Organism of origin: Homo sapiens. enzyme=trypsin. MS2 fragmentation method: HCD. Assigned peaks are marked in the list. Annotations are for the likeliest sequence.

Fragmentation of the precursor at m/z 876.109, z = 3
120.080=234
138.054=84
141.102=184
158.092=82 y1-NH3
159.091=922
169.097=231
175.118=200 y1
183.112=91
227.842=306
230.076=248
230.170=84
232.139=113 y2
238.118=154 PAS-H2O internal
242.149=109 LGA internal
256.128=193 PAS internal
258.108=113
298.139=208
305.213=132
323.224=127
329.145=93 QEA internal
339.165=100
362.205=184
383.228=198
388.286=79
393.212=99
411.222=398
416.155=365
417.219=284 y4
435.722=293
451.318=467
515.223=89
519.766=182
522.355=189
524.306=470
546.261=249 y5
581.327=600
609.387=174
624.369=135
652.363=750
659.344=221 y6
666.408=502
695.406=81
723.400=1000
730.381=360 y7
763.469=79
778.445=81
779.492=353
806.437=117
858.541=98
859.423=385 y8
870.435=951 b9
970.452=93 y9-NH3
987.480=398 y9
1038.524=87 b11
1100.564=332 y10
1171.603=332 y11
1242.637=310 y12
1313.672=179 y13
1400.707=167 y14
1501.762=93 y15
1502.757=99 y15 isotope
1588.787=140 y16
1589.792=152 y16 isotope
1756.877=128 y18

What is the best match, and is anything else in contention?
[Acetyl]-PSSLLGAAMPASTSAAALQEALENAGR
Estimated confidence: high

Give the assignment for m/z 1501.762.
Assignment for m/z 1501.762: y15, i.e. the last 15 residues (TSAAALQEALENAGR), charge 1+.

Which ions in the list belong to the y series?
y1, y2, y4, y5, y6, y7, y8, y9, y10, y11, y12, y13, y14, y15, y16 and y18.

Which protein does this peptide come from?
Nuclear pore complex protein Nup155 (NUP155, O75694), residues 2 to 28.

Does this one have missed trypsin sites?
Zero missed sites.